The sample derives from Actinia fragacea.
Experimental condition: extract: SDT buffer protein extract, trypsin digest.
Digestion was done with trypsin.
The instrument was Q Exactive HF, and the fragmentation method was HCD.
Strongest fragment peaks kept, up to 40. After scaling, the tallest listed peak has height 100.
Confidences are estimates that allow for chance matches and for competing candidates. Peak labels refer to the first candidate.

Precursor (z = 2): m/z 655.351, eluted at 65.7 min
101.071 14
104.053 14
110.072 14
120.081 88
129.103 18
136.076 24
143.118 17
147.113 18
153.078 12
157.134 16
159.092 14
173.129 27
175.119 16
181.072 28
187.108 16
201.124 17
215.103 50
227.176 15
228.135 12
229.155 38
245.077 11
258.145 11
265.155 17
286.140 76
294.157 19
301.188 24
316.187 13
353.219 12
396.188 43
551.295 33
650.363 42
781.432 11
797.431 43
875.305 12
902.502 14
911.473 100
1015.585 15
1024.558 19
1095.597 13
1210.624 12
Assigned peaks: 101.07 imm. Q, 120.08 imm. F, 173.13 internal VT-CO, 175.12 y1, 187.11 a2, 201.12 internal VT, 215.10 b2, 228.14 internal IN, 258.15 a3, 286.14 b3, 551.30 y4, 650.36 y5, 797.43 y6, 911.47 y7, 1024.56 y8, 1095.60 y9, 1210.62 y10
Best match: VDAINFVTQFR
Estimated confidence: 0.99
Other possibilities: none
Mods: none | Molecular formula: C60H92N16O17 | Theoretical neutral mass: 1308.6826 Da | Intensity explained: 58% | Cleavages seen: 8 of 10 | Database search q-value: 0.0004 | From protein: Anoctamin (LOC116301915, A0A6P8IJN5) | Protein positions: 790-800 | Neutral mass: 1308.687 Da | Residues the ladder does not order: T8-F10